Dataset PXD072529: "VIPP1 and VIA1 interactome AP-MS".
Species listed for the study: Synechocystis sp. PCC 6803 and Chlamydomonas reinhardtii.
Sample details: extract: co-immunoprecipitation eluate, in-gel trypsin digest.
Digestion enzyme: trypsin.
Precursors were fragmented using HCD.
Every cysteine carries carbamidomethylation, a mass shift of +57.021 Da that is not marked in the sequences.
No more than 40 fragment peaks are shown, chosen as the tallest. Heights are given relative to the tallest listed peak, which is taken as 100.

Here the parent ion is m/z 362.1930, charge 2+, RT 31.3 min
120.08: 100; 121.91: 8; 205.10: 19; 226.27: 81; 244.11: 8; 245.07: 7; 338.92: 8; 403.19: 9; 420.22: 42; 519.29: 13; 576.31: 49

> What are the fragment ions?
420.22 is y4 | 519.29 is y5 | 576.31 is y6 | 205.10 is b2 | 403.19 is y4-NH3 | 120.08 is F immonium

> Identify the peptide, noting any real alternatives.
FGVSASR
Est. probability: 0.98

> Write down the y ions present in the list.
y4, y5 and y6.

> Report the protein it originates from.
Uncharacterized protein (CHLRE_07g336050v5, A0A2K3DK63, Chlamydomonas reinhardtii), residues 610 to 616.

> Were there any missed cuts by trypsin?
Missed sites: 0.

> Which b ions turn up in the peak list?
b2.